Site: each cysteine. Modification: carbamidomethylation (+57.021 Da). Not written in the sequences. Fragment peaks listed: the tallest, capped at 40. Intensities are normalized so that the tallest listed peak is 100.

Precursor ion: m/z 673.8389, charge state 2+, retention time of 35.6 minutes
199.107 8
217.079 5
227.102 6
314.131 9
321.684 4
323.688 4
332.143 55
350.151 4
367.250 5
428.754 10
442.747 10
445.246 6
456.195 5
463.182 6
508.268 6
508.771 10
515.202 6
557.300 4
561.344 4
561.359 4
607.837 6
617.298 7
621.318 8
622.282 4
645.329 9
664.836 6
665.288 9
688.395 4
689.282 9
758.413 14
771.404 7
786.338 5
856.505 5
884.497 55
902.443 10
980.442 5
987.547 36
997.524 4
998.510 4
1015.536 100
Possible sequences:
  LPRPPPPEMPES (prob. 99%)
PTMs: none; Molecular formula: C60H95N15O18S; Monoisotopic mass: 1345.6700 Da; Mass error: -5.0 ppm; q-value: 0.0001; Protein's organism: Homo sapiens
Matched peaks: 199.107 -> int PE-CO | 217.079 -> y2-H2O | 227.102 -> int PE | 314.131 -> y3-H2O | 332.143 -> y3 | 367.250 -> b3 | 442.747 -> b8^2 | 463.182 -> y4 | 508.268 -> b9^2 | 561.344 -> b5 | 617.298 -> y11^2 | 621.318 -> b11^2 | 664.836 -> p-H2O^2 | 689.282 -> y6 | 786.338 -> y7 | 856.505 -> a8 | 884.497 -> b8 | 980.442 -> y9 | 987.547 -> a9 | 997.524 -> b9-H2O | 998.510 -> b9-NH3 | 1015.536 -> b9

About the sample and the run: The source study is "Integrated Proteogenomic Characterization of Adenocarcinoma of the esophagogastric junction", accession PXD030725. Sample origin: Homo sapiens. The sample: material: esophagogastric junction tissue. Proteolytic enzyme: trypsin. The mass spectrometer used for acquisition was autoflex.